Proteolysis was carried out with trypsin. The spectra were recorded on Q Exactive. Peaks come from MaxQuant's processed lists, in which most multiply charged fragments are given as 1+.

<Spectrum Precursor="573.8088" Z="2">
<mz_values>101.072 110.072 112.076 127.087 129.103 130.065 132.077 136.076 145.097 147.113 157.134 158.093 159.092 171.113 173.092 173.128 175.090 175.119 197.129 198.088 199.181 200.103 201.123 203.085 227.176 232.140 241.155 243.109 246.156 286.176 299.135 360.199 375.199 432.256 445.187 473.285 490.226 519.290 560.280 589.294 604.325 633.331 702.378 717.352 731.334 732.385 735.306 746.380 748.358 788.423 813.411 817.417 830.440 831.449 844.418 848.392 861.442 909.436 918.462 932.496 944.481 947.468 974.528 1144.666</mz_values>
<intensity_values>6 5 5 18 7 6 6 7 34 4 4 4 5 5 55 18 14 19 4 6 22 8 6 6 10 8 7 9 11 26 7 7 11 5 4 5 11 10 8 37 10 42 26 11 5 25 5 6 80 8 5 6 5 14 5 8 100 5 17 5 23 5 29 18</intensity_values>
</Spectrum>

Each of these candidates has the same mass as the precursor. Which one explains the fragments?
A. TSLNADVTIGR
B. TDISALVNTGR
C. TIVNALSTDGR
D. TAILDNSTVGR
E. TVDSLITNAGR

D, TAILDNSTVGR. b and y ions matched to peaks: 2 for A, 2 for B, 3 for C, 10 for D and 3 for E.

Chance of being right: 0.99
Assignments: y1 at 175.119 | y2 at 232.140 | y4 at 432.256 | y5 at 519.290 | y6 at 633.331 | y7 at 748.358 | y8 at 861.442 | y9 at 974.528 | b2 at 173.092 | b3 at 286.176 | y1-17 at 158.093 | y7-17 at 731.334 | y8-17 at 844.418 | a2 at 145.097 | TV-28 internal at 173.128 | IL-28 internal at 199.181 | TV internal at 201.123 | IL internal at 227.176